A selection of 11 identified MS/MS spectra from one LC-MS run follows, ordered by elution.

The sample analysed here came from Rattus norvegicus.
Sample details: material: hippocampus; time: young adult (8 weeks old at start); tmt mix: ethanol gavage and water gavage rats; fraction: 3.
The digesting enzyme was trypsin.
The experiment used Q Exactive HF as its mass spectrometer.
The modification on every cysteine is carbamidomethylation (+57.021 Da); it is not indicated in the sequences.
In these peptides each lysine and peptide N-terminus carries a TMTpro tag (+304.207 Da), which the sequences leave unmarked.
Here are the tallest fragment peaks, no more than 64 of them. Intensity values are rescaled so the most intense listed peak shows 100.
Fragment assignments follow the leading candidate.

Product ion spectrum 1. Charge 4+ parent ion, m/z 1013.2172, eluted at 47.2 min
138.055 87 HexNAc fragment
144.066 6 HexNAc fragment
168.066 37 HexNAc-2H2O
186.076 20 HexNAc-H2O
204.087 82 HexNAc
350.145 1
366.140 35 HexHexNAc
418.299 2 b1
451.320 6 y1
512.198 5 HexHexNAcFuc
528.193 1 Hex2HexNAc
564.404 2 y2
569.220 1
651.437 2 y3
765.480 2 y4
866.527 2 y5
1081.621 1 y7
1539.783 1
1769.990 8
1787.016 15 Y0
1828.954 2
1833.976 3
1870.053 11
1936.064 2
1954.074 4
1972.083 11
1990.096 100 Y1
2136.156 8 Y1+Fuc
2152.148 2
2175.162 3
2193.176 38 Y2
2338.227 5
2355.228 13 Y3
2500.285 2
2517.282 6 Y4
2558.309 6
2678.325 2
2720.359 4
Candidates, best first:
#1 LNSSSQTNSLK carrying about 2263 Da of N-glycan of unsettled composition (probable)

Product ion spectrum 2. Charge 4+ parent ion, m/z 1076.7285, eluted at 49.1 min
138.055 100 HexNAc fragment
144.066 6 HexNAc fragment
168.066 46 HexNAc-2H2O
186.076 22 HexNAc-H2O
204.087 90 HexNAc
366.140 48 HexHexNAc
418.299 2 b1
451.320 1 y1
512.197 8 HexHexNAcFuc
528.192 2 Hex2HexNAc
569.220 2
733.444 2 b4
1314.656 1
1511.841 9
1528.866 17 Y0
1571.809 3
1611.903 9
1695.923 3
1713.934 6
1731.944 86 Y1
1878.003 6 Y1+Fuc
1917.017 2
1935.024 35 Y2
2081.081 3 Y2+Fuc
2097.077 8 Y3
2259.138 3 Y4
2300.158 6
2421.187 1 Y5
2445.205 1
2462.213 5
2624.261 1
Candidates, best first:
#1 LSVECANK plus an N-glycan near 2774 Da; its composition is open, taking the precursor as the M+1 isotope peak (probable)

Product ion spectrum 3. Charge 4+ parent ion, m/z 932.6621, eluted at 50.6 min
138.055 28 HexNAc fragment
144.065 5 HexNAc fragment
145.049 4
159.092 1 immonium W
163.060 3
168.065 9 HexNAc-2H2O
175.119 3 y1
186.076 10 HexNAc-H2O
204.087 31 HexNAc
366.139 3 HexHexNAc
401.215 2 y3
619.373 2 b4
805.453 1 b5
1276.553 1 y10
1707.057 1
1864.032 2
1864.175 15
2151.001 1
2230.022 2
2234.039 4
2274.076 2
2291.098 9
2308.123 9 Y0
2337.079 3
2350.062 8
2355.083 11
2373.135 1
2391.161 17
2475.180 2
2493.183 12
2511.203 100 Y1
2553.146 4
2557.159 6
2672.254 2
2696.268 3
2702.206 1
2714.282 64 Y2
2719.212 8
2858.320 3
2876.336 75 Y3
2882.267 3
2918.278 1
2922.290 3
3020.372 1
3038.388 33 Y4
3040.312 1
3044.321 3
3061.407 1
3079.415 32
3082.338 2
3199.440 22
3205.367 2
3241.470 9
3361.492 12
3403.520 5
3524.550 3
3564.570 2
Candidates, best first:
#1 GGSLWLN(HexNAc3Hex5)CSTNCPRPER (probable)
Elemental formula: C144[13C]7H244N32[15N]2O70S2; Protein's organism: Rattus norvegicus

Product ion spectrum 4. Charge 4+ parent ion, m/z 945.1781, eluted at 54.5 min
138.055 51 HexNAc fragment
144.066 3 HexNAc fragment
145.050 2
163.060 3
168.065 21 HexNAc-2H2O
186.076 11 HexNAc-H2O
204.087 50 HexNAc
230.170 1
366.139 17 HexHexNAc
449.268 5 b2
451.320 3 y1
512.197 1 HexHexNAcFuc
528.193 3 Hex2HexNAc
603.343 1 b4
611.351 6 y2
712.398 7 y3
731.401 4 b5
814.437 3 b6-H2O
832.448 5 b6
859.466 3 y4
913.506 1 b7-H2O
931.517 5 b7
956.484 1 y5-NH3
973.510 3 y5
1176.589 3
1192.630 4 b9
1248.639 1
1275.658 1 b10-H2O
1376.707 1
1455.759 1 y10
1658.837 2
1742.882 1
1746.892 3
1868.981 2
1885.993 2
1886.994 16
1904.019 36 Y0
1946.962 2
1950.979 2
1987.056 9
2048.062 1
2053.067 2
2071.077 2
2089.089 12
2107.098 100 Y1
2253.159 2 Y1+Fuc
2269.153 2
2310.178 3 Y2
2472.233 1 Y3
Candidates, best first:
#1 GSPGQTVNFTCK plus an N-glycan near 1874 Da; its composition is open (probable)

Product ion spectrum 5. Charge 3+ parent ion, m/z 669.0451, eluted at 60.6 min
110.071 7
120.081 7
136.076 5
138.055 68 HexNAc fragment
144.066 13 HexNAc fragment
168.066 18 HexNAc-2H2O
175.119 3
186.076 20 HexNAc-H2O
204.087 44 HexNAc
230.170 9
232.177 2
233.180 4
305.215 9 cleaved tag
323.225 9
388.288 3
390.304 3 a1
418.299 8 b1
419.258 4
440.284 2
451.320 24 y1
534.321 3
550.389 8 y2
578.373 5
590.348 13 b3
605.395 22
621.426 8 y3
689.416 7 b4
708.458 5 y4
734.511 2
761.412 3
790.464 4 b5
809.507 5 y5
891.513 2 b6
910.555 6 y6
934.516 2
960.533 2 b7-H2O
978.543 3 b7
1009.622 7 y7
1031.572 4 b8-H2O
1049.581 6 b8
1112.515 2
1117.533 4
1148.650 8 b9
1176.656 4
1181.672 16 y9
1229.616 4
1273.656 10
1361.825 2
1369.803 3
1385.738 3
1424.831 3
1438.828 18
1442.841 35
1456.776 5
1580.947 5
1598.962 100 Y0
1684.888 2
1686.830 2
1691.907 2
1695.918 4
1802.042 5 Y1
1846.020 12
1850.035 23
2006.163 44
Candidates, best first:
#1 IGDVTTSAVK + O-linked sugar of composition HexNAc2 (+406.159 Da) (site open) (probable)

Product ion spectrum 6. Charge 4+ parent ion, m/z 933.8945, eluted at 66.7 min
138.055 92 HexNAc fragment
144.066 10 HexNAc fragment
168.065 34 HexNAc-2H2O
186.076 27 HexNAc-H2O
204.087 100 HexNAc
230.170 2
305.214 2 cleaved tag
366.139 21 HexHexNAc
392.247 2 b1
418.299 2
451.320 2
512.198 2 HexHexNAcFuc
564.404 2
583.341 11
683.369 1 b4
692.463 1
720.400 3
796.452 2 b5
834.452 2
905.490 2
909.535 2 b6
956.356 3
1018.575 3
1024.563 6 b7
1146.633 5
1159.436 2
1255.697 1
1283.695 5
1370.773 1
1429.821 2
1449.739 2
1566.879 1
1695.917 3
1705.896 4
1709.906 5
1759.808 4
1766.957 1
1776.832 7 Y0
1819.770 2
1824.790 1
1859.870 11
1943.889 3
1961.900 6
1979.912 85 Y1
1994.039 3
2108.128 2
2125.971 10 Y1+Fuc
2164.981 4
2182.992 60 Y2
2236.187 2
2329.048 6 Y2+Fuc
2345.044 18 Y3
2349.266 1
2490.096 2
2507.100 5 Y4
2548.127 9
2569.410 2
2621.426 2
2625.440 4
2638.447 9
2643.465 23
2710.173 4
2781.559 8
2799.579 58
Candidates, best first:
#1 SFSGLLDCGNCSR with an N-glycan of about 1956 Da, composition not settled (probable)

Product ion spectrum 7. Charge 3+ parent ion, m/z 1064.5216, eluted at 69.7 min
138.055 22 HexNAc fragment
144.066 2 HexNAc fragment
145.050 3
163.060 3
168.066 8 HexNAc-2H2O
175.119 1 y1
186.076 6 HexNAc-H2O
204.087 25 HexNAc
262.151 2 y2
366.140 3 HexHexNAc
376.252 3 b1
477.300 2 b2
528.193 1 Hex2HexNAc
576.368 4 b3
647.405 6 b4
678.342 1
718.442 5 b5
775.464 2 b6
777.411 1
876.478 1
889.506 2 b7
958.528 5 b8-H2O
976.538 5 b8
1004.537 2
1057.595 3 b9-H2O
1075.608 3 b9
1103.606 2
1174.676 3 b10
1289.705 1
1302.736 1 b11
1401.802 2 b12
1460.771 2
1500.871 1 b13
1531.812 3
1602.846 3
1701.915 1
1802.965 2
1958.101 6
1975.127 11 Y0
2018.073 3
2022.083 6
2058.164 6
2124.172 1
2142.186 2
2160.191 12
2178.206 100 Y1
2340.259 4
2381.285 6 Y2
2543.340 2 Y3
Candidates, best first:
#1 ATVAAGNSVVQVVN(HexNAc2Hex5)VSR (probable)
Elemental formula: C124[13C]7H224N26[15N]2O62

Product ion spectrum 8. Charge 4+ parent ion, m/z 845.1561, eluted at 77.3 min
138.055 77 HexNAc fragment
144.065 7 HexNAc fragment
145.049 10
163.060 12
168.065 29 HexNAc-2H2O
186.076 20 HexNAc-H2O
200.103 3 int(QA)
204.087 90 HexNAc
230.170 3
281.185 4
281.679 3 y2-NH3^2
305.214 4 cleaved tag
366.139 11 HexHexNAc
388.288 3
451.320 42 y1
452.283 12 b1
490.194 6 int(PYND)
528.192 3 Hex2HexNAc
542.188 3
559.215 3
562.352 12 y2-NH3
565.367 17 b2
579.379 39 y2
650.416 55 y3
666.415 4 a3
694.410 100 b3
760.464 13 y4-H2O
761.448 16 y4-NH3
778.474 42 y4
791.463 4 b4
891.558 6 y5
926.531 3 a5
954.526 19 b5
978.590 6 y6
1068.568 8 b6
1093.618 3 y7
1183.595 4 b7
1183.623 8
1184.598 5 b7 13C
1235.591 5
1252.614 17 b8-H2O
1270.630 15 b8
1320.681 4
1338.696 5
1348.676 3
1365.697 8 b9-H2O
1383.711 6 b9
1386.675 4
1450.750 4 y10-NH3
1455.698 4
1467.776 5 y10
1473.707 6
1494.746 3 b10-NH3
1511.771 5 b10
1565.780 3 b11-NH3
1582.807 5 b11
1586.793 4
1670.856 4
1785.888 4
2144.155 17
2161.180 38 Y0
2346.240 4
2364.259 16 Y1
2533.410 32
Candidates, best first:
#1 FLEPYN(HexNAc2Hex5)DSIQAQK (probable)
Elemental formula: C132[13C]14H231N21[15N]4O64; Protein's organism: Rattus norvegicus

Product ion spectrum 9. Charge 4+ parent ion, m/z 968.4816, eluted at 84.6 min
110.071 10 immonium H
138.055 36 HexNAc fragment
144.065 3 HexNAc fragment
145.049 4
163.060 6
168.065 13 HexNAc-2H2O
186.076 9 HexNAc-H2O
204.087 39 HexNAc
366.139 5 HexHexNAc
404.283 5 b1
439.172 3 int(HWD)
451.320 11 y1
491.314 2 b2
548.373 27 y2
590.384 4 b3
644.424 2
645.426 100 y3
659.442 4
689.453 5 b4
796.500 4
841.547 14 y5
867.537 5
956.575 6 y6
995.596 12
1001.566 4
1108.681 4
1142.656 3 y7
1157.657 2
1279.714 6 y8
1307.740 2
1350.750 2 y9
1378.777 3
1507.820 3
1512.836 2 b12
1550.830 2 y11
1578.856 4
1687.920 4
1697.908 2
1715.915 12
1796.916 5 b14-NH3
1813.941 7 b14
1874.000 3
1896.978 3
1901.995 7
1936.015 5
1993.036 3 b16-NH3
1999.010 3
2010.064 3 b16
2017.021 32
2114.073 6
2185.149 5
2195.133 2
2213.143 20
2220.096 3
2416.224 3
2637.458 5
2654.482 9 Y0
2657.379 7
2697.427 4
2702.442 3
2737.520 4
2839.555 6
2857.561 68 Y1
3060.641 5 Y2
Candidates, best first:
#1 VSVVN(HexNAc2Hex5)STLAEAHWDPVPPK (probable)
Elemental formula: C155[13C]14H270N28[15N]4O69

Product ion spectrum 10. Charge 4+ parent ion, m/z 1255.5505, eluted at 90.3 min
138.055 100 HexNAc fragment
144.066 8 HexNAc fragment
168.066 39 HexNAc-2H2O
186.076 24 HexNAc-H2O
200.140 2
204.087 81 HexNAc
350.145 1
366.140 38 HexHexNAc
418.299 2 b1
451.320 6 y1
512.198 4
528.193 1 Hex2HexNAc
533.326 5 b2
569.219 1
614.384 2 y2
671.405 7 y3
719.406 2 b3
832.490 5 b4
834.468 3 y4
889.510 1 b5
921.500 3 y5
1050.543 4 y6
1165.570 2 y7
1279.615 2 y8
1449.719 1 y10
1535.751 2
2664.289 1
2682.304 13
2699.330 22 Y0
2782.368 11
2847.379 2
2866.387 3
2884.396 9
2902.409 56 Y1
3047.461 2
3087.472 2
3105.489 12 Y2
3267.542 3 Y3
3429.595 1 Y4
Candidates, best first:
#1 LDWLGNCSGLNDESYGYK carrying about 2320 Da of N-glycan of unsettled composition (probable)

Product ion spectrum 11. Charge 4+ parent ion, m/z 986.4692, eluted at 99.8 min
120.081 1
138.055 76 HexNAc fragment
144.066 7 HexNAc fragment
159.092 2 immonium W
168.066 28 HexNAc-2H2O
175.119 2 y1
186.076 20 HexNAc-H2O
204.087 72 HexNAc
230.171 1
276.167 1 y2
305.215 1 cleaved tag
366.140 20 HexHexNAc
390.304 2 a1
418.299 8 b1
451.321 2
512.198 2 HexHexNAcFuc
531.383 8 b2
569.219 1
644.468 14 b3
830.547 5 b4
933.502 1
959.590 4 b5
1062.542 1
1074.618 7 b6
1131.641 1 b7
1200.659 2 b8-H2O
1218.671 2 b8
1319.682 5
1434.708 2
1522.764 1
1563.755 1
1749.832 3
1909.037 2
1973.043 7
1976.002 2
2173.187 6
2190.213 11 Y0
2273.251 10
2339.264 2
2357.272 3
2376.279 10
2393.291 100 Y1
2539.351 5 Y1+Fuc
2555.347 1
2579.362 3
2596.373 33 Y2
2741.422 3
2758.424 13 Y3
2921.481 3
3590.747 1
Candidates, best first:
#1 ILIWEDGSLEINNITR with an N-glycan of about 1753 Da, composition not settled (probable)